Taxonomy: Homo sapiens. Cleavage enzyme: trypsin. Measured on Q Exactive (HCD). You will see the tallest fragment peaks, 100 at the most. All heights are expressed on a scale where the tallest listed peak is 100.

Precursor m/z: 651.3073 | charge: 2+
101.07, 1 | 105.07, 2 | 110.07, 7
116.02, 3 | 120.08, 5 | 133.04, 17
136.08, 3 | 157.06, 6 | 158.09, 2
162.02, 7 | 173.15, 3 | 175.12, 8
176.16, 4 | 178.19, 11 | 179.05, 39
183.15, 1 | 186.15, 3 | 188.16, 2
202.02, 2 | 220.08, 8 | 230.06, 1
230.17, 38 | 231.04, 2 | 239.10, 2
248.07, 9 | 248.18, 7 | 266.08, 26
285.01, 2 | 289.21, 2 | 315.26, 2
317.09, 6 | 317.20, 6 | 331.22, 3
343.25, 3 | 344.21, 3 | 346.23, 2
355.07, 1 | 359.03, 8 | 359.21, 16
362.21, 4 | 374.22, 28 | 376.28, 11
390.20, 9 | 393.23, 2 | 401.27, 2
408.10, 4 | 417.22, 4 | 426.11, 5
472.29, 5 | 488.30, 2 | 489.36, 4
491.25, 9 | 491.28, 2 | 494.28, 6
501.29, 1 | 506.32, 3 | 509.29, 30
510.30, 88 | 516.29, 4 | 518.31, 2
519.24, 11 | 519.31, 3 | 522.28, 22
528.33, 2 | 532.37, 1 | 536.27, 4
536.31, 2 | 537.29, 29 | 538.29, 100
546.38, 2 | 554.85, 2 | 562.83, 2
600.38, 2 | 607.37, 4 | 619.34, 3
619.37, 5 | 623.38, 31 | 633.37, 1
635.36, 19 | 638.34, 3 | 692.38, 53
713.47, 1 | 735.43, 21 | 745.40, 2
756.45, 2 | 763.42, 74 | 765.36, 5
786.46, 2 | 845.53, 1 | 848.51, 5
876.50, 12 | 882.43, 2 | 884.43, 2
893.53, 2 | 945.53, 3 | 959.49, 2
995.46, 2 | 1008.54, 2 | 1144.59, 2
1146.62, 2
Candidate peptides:
#1 (+229.16)-EYLGAIC(+57.02)SC(+57.02) - 99%
Formula: C52[13C]4H89N12[15N]O18S2
Calculated monoisotopic mass: 1300.5994 Da
Mass error: +0.5 ppm
Share of listed intensity explained: 40%
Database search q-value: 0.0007
Cleavage: one end was not made by the enzyme
Assignments: 763.42 = b5 | 692.38 = b4 | 179.05 = y1 | 230.17 = intact tag | 266.08 = y2 | 522.28 = b2 | 735.43 = a5 | 635.36 = b3 | 133.04 = imm C(cam) | 359.21 = b1 | 876.50 = b6 | 248.07 = y2-18 | 494.28 = a2 | 848.51 = a6 | 426.11 = y3 | 607.37 = a3 | 408.10 = y3-18 | 136.08 = imm Y | 331.22 = a1 | 745.40 = b5-18